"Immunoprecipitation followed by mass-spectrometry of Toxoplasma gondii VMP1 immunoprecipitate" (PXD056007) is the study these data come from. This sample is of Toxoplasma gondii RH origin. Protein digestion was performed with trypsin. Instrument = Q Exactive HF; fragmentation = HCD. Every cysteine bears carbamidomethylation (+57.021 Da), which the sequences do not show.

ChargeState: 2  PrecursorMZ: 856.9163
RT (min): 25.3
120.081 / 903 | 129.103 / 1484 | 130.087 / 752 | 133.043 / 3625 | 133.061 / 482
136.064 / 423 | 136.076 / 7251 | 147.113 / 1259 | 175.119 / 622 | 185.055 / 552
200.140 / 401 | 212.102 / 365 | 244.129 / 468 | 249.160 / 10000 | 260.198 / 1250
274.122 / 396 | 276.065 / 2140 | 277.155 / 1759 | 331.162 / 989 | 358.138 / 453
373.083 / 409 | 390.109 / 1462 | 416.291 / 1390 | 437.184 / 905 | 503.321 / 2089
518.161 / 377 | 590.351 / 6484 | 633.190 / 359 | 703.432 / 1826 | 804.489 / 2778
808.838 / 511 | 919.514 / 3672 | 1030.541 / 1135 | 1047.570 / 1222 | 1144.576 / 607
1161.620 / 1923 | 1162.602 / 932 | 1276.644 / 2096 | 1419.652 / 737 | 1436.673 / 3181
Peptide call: YICDNQDTISSK[Formyl]LK, probability 0.80; alternatively YICDNQDTISS[Formyl]KLK, probability 0.10
Positional isomers that this scan does not fully resolve.
Source protein: Albumin (ALB, P02769); Position in protein: 286-299; Protein's organism: Bos taurus; Observed mass: 1711.818 Da
Fragment annotation for the leading candidate: 129.103 -> y1-H2O; 130.087 -> y1-NH3; 133.043 -> imm(C(cam)); 136.076 -> imm(Y); 147.113 -> y1; 244.129 -> int. SK[Formyl]; 249.160 -> a2; 260.198 -> y2; 274.122 -> int. IC; 276.065 -> int. CD; 277.155 -> b2; 331.162 -> int. SSK[Formyl]; 358.138 -> int. DNQ; 390.109 -> int. CDN; 416.291 -> y3; 437.184 -> b3; 503.321 -> y4; 590.351 -> y5; 703.432 -> y6; 804.489 -> y7; 919.514 -> y8; 1030.541 -> y9-NH3; 1047.570 -> y9; 1144.576 -> y10-NH3; 1161.620 -> y10; 1276.644 -> y11; 1419.652 -> y12-NH3; 1436.673 -> y12